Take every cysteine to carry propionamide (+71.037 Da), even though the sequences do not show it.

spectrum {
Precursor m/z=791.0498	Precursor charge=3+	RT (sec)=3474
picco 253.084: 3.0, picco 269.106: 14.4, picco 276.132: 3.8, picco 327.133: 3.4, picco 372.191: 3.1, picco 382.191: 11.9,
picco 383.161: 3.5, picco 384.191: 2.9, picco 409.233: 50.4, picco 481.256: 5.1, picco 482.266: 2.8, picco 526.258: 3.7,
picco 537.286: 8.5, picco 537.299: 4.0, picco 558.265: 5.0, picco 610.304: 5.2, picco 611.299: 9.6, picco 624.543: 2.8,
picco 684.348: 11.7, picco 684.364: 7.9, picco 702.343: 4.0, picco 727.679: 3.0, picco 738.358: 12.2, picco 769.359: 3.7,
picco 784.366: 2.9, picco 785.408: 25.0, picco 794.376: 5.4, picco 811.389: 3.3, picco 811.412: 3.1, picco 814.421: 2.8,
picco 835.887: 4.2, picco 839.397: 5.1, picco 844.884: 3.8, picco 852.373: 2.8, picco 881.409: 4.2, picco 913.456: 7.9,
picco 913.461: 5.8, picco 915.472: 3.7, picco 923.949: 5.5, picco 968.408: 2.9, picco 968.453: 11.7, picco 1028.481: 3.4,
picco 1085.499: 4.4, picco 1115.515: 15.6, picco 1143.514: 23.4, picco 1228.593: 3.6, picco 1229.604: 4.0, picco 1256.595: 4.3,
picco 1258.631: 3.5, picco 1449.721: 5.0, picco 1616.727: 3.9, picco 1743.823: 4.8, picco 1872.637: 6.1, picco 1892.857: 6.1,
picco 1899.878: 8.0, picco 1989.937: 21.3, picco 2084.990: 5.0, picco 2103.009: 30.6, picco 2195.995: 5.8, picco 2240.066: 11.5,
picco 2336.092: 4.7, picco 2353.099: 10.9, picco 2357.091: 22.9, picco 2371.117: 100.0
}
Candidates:
  MHIVEQTEFIDDQTFQPHR [99%]
Matched intensity: 70%
Cleavages seen: 16 of 18
Taxon: Homo sapiens
Fragment annotation: 409.233 [y3], 537.286 [y4], 684.364 [y5], 785.408 [y6], 913.461 [y7], 1028.481 [y8], 1143.514 [y9], 1256.595 [y10], 702.343 [y11++], 881.409 [y14++], 1989.937 [y16], 2103.009 [y17], 2240.066 [y18], 269.106 [b2], 382.191 [b3], 481.256 [b4], 610.304 [b5], 738.358 [b6], 839.397 [b7], 968.453 [b8], 1115.515 [b9], 558.265 [b9++], 1228.593 [b10], 1616.727 [y13-NH3], 1743.823 [y14-H2O], 2084.990 [y17-H2O], 835.887 [b14-NH3++], 811.412 [a7], 2371.117 [prec], 276.132 [FQ internal], 1229.604 [b10 isotope]

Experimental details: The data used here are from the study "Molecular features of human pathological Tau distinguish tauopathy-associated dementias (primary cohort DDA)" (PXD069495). The sample comes from Homo sapiens. The sample: material: cerebral cortex; clinical group: chronic traumatic encephalopathy; extract: sarkosyl-insoluble fraction. Digestion protease: trypsin. Spectra from timsTOF Pro.